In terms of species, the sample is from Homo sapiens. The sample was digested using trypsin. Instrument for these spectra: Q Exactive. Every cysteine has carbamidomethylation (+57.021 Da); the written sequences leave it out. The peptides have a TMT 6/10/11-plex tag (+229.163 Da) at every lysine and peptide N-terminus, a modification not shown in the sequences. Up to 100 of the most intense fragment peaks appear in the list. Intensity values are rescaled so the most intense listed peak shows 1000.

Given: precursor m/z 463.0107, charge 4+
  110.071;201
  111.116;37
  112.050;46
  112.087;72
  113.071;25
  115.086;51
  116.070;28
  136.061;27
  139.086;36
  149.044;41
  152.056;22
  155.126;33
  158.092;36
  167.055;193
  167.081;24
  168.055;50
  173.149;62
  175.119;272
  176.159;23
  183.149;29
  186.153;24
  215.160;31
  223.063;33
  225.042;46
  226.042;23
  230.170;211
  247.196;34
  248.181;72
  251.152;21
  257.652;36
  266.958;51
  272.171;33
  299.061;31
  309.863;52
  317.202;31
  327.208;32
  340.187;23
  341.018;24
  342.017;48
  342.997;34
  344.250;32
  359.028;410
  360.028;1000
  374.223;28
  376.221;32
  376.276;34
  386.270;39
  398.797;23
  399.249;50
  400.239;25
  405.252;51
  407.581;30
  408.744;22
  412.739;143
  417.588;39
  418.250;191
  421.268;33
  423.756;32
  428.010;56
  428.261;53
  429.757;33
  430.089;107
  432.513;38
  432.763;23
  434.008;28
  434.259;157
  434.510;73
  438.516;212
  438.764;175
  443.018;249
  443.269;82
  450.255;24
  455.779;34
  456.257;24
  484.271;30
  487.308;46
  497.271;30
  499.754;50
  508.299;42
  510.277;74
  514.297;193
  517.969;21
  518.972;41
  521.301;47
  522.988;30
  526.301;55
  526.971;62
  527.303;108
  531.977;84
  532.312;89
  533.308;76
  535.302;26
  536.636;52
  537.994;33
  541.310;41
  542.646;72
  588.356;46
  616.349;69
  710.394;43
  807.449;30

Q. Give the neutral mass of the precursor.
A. Applying (m/z − 1.00728) × 4 yields 1848.014 Da.

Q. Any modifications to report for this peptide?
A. Yes. To be listed: phosphorylation on S4.

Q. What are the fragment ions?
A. y1 +R at 175.119, y4 +PLE at 514.297, y4²⁺ at 257.652, y7²⁺ +PGR at 412.739, b1 +R at 386.270, b2²⁺ +D at 251.152, y1-NH3 at 158.092, y4-NH3 at 497.271, y6-NH3 at 710.394, y7-NH3 at 807.449, b2-NH3 at 484.271, b3-NH3²⁺ at 421.268, p-H3PO4⁴⁺ at 438.516, imm(R-NH3) at 112.087, whole tag at 230.170, p-H3PO4⁴⁺ 13C at 438.764

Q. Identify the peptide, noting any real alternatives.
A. RDKS(ph)PGRPLER
Probability correct: 99%

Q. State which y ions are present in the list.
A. y1, y4 and y7.

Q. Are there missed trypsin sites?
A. Uncut after R1 and K3; total 2.

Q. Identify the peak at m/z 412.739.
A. m/z 412.739 is identified as y7²⁺, representing the last 7 residues (PGRPLER), charge 2+.